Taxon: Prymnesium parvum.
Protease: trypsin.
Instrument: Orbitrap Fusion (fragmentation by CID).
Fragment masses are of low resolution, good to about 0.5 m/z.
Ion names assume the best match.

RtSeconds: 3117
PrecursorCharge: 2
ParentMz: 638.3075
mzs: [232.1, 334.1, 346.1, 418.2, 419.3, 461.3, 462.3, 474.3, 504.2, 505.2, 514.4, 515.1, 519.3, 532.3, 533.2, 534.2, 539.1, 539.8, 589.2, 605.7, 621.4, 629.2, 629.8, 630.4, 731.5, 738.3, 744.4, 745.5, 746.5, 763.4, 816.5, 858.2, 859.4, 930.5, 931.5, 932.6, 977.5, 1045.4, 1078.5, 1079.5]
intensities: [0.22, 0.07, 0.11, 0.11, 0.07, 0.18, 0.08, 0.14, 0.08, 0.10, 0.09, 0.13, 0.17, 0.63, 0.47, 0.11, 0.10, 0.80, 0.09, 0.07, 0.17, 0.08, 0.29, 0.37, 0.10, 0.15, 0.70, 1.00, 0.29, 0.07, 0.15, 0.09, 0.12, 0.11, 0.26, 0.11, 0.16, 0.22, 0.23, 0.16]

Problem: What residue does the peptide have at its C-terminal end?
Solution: R, that is, arginine.

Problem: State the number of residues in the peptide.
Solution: Its length is 11 residues.

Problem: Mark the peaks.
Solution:
y2+ +GR 232.1
y3+ +W 418.2
y4+ +T 519.3
y6+ +PQ 744.4
y8+ +DA 930.5
b3+ +VVM(ox) 346.1
b4+ +D 461.3
b5+ +A 532.3
a5+ 504.2
b4+ M+1 462.3

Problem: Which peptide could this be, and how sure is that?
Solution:
1) VVM(ox)DAPQTWGR | 99%

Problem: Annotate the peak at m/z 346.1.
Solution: At m/z 346.1 the ion is b3+, which denotes the first 3 residues (VVM), charge 1+.